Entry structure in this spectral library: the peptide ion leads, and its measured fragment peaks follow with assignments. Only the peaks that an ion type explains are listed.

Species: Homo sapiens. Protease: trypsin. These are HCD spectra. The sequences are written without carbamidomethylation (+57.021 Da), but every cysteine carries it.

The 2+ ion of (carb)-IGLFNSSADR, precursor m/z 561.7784
214.1181; 48% (b(2))
299.2068; 16% (a(3))
327.2020; 19% (b(3))
448.2128; 10% (y(4))
535.2465; 22% (y(5))
632.2616; 8% (y(6)-NH3)
649.2881; 54% (y(6))
779.3301; 11% (y(7)-NH3)
796.3559; 100% (y(7))
909.4379; 8% (y(8))
949.4307; 5% (y(9)-NH3)
966.4594; 74% (y(9))
Posterior probability: 99%

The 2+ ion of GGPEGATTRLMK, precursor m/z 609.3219
129.1029; 36% (y(1)-H2O)
130.0869; 27% (y(1)-NH3)
147.1134; 49% (y(1))
155.0821; 11% (internal-GP)
199.1086; 43% (internal-PE-CO)
212.1037; 41% (b(3))
227.1035; 74% (internal-PE)
278.1541; 16% (y(2))
284.1253; 28% (internal-GPE)
313.1519; 20% (a(4))
341.1468; 17% (b(4))
451.1934; 8% (b(6)-H2O)
543.2946; 9% (y(10)-H2O++)
552.3005; 64% (y(10)++)
580.8096; 11% (y(11)++)
600.3137; 12% (prec-H2O++)
648.3879; 15% (y(5))
749.4312; 51% (y(6))
820.4738; 27% (y(7))
827.4009; 8% (b(9))
860.4725; 12% (y(8)-NH3)
877.4953; 100% (y(8))
940.4864; 8% (b(10))
988.5292; 9% (y(9)-H2O)
1006.5389; 27% (y(9))
1071.5297; 12% (b(11))
Posterior probability: 99%

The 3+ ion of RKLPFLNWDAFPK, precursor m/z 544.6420
120.0813; 34% (immonium F)
129.1025; 18% (y(1)-H2O)
147.1131; 19% (y(1))
159.0920; 25% (immonium W)
217.1349; 24% (internal-PF-CO)
226.1555; 20% (y(2)-H2O)
244.1661; 100% (y(2))
245.1293; 16% (internal-PF)
248.1743; 14% (b(4)++)
273.1353; 8% (internal-NW-CO)
301.1304; 9% (internal-NW)
321.7087; 17% (b(5)++)
370.2927; 10% (a(3))
373.1515; 11% (internal-WDA)
373.6788; 9% (y(6)-NH3++)
378.2507; 10% (b(6)++)
391.2347; 16% (y(3))
398.2880; 22% (b(3))
462.2715; 24% (y(4))
487.1943; 16% (internal-NWDA)
577.2988; 34% (y(5))
585.8246; 10% (b(9)++)
614.4148; 19% (a(5))
642.4094; 28% (b(5))
727.5001; 13% (a(6))
755.4960; 14% (b(6))
763.3778; 30% (y(6))
869.5373; 17% (b(7))
877.4214; 37% (y(7))
990.5024; 9% (y(8))
Posterior probability: 99%

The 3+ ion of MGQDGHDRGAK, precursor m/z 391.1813
101.0718; 34% (immonium Q)
104.0537; 100% (immonium M)
110.0721; 65% (immonium H)
129.0667; 15% (internal-GA)
129.1030; 96% (y(1)-H2O)
130.0869; 46% (y(1)-NH3)
147.1135; 63% (y(1))
186.0882; 26% (internal-GQ)
195.0895; 10% (internal-GH)
342.1854; 11% (y(6)++)
370.6950; 49% (y(7)++)
428.2083; 23% (y(8)++)
431.2740; 23% (y(4))
483.2342; 13% (y(9)-H2O++)
483.7274; 27% (y(9)-NH3++)
511.7419; 16% (y(10)-H2O++)
512.2404; 20% (y(10)-NH3++)
520.7493; 89% (y(10)++)
546.3034; 23% (y(5))
683.3614; 11% (y(6))
740.3801; 33% (y(7))
855.4082; 25% (y(8))
Posterior probability: 99%